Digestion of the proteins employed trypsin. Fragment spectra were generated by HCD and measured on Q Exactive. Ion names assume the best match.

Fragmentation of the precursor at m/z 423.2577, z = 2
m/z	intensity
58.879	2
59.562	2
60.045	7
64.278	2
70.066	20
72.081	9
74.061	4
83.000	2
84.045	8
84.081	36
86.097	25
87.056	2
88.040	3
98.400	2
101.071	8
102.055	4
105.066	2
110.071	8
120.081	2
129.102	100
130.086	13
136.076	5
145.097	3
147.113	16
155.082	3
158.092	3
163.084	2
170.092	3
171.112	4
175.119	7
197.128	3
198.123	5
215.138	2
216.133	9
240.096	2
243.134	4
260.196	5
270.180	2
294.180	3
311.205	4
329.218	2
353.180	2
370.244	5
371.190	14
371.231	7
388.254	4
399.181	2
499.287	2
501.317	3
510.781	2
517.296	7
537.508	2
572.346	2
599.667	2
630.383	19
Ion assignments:
  147.113 y1
  260.196 y2
  388.254 y3
  517.296 y4
  630.383 y5
  216.133 b2
  329.218 b3
  129.102 y1-18
  130.086 y1-17
  370.244 y3-18
  371.231 y3-17
  499.287 y4-18
  198.123 b2-18
  311.205 b3-18
  60.045 a1
  353.180 internal LEQ-18
  371.190 internal LEQ
  84.045 imm. E-18
  84.081 imm. K-17
  86.097 imm. L/I
  101.071 imm. Q
  102.055 imm. E
Proposed peptides: {"SKLEQLK": 0.99}
Chemical formula: C37H68N10O12 | Monoisotopic mass: 844.5018 Da | Intensity explained: 72% | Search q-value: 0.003 | Observed mass: 844.501 Da | Residues whose order the peaks leave open: S1-K2